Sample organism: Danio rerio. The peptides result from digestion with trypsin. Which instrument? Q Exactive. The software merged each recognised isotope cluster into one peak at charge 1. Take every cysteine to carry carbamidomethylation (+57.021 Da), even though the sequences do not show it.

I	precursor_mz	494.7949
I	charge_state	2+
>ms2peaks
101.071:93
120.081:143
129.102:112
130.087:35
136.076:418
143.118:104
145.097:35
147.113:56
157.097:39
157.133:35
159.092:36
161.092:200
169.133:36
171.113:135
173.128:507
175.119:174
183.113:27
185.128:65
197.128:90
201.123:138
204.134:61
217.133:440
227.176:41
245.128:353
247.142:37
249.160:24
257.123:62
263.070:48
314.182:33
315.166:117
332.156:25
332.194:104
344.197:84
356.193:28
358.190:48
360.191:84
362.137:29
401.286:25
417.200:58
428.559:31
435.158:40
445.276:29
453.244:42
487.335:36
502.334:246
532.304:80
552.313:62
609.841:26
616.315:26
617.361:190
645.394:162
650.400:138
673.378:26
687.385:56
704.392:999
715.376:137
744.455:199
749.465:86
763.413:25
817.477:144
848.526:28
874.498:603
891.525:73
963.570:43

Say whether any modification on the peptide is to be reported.
None.

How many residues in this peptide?
It contains 9 residues.

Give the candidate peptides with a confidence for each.
PFVLSIQGK
Reliability: 99%

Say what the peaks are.
y8-NH3+	874.498
a2+	217.133
b2+	245.128
y7+	744.455
y6+	645.394
imm F	120.081
y3-NH3+	315.166
y1-H2O+	129.102
y3+	332.194
imm Q	101.071
b3+	344.197
y5+	532.304
y8+	891.525
y2+	204.134
y1+	147.113
y1-NH3+	130.087
y3-H2O+	314.182
y4+	445.276

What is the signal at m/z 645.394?
m/z 645.394 is labelled y6+, which refers to the last 6 residues (LSIQGK), charge 1+.

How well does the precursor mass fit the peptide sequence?
Theoretical m/z 494.7949; mass error -0.1 ppm.

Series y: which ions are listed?
y1, y2, y3, y4, y5, y6, y7 and y8.